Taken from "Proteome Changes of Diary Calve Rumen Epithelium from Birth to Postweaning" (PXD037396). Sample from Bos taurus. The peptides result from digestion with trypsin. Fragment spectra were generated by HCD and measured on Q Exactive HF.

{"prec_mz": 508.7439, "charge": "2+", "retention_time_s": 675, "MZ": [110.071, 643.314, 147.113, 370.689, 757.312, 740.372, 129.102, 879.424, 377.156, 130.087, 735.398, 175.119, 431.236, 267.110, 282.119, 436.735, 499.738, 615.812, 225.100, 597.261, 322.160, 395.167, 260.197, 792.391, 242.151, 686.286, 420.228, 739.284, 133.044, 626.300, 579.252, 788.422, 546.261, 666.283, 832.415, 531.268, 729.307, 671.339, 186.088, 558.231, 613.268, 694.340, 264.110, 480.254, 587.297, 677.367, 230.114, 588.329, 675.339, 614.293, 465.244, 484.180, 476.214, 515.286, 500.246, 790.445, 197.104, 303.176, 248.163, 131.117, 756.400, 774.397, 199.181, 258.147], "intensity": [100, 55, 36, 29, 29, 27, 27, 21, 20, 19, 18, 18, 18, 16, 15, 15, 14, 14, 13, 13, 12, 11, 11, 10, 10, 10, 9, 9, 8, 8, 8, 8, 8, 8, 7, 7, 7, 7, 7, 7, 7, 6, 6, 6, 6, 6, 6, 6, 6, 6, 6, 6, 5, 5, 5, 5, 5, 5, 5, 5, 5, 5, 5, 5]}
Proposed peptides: {"HSDGSLC[+57.0215]IK": "confident"}
PTMs: carbamidomethylation on C7
Precursor error: -2.4 ppm
Explained intensity: 39%
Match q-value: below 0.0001
Taxon: Bos taurus
Neutral mass: 1015.473 Da
Peak identities:
m/z 110.071: immonium H
m/z 129.102: y1-H2O
m/z 130.087: y1-NH3
m/z 133.044: immonium C(cam)
m/z 147.113: y1
m/z 197.104: a2
m/z 225.100: b2
m/z 258.147: GSL internal
m/z 260.197: y2
m/z 420.228: y3
m/z 484.180: b5
m/z 499.738: precursor-H2O++
m/z 579.252: b6-H2O
m/z 597.261: b6
m/z 677.367: y6
m/z 739.284: b7-H2O
m/z 792.391: y7
m/z 879.424: y8